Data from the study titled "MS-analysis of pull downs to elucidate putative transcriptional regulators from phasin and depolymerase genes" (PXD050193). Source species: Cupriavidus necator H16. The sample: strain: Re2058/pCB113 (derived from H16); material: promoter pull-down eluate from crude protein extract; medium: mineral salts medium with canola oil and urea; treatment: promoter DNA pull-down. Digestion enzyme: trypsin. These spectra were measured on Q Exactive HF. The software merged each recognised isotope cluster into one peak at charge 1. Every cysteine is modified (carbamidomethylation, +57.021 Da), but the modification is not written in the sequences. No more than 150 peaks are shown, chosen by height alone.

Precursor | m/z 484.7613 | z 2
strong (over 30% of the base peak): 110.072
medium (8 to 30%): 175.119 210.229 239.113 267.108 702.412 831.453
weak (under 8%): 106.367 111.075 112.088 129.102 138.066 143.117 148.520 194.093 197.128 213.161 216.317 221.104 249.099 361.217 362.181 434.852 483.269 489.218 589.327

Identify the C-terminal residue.
The residue is arginine (R).

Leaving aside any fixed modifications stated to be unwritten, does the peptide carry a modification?
Nope.

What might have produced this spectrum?
- HEIVESVR | 99%

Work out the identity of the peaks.
y1+ at 175.119 | y3+ at 361.217 | y5+ at 589.327 | y6+ at 702.412 | y7+ at 831.453 | b2+ at 267.108 | b2-H2O+ at 249.099 | b3-H2O+ at 362.181 | a2+ at 239.113 | immonium H at 110.072 | immonium R-NH3 at 112.088 | immonium H isotope at 111.075

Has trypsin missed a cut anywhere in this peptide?
No missed sites.

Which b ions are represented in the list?
b2.

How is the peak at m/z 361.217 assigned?
At m/z 361.217 the ion is y3+, which denotes the last 3 residues (SVR), charge 1+.

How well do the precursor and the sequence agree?
From the calculated m/z, 484.7616, an error of -0.7 ppm follows.